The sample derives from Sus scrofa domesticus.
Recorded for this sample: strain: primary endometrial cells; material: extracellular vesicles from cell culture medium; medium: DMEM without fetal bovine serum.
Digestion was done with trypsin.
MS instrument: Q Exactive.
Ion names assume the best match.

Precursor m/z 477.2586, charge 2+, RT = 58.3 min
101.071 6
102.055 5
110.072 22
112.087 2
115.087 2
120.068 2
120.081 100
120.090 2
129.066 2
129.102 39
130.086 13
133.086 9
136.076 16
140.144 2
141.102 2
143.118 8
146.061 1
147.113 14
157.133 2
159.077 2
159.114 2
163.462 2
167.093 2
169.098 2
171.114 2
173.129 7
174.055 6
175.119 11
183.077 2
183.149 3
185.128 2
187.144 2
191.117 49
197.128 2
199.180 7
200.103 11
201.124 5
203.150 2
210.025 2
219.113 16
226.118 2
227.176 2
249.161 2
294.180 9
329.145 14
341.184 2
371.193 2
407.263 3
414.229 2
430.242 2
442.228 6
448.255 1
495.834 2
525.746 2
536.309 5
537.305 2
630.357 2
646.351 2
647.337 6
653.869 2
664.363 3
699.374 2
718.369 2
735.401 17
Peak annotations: 101.071 [Q immonium] | 102.055 [E immonium] | 120.081 [F immonium] | 129.102 [y1-18] | 130.086 [y1-17] | 147.113 [y1] | 191.117 [a2] | 200.103 [int. AQ] | 219.113 [b2] | 294.180 [y2] | 329.145 [int. AQE] | 371.193 [int. QEL] | 407.263 [y3] | 442.228 [int. AQEL] | 536.309 [y4] | 646.351 [y5-18] | 647.337 [y5-17] | 664.363 [y5] | 718.369 [y6-17] | 735.401 [y6]
Suggested sequence: AFAQELFK
Est. probability: 99%
Could also be: -
PTMs: none; Chemical formula: C46H68N10O12; Share of listed intensity explained: 67%; Bonds covered: 6 of 7; Order taken from the database: A1-F2